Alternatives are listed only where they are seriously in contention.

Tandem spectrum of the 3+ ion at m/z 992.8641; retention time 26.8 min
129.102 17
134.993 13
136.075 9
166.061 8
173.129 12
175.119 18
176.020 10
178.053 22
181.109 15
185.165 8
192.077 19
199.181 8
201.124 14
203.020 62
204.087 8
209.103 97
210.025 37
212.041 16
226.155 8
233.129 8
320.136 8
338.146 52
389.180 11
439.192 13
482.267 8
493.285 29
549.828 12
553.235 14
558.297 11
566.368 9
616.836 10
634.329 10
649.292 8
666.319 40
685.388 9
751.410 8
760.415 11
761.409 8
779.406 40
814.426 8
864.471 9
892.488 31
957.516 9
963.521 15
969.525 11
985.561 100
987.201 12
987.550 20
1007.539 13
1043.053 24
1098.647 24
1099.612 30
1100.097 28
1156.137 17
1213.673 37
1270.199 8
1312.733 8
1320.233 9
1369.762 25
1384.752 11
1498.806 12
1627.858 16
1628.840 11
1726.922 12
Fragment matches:
- 175.119: y1
- 760.415: y6
- 985.561: y8
- 493.285: y8 2+
- 1098.647: y9
- 549.828: y9 2+
- 1213.673: y10
- 1312.733: y11
- 1369.762: y12
- 685.388: y12 2+
- 1498.806: y13
- 1627.858: y14
- 814.426: y14 2+
- 1726.922: y15
- 1007.539: y18 2+
- 1043.053: y19 2+
- 1099.612: y20 2+
- 1156.137: y21 2+
- 1320.233: y24 2+
- 1384.752: y25 2+
- 209.103: b2
- 338.146: b3
- 439.192: b4
- 553.235: b5
- 666.319: b6
- 779.406: b7
- 892.488: b8
- 963.521: b9
- 482.267: b9 2+
- 320.136: b3-H2O
- 649.292: b6-NH3
- 616.836: b12-H2O 2+
- 1100.097: b21-H2O 2+
- 181.109: a2
- 751.410: a7
- 987.201: prec-NH3 3+
- 226.155: PK internal
Best candidate: AHETNLLIATSVVEEGVDIPKC(+57.02)NLVVR
Estimated confidence: 99%
Runners-up: nothing close
Theoretical neutral mass: 2975.5750 Da
Protein match: Endoribonuclease Dicer (Dicer1, Q8R418)
Residues: 510-536
Precursor neutral mass: 2975.570 Da
Residues whose order the peaks leave open: A1-H2, T10-V12, P20-K21, C22-V26

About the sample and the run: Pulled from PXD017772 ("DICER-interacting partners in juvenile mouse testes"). Sampled organism(s): Mus musculus. The sample: material: testis lysate; time: 17-18 days postpartum; treatment: anti-DICER immunoprecipitation; extract: immunoprecipitate, on-bead trypsin digest. The peptides come from proteins digested with trypsin. Instrument and fragmentation method: Q Exactive HF-X, HCD.